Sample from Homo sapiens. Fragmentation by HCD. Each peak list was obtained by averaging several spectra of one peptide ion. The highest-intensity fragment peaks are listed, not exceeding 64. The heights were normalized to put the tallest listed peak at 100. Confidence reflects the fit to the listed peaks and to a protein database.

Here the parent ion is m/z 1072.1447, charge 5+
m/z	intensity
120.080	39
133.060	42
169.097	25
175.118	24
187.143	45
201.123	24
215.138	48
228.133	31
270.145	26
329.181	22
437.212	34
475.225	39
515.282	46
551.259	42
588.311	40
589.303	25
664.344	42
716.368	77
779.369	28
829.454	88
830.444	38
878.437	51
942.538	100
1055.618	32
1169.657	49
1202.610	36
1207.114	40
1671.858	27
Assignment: EKHGNSHQGEPRDYSKYYKTIDDLKNQILNLTTDNANILLQIDNAR (possible)
Peak annotations: {"175.118": "y1 +R", "475.225": "y4 +DNA", "588.311": "y5 +I", "716.368": "y6 +Q", "829.454": "y7 +L", "942.538": "y8 +L", "1055.618": "y9 +I", "1169.657": "y10 +N", "1671.858": "y15", "187.143": "int TI-CO", "215.138": "int TI", "228.133": "int LN", "329.181": "int NLT", "830.444": "y7 M+1"}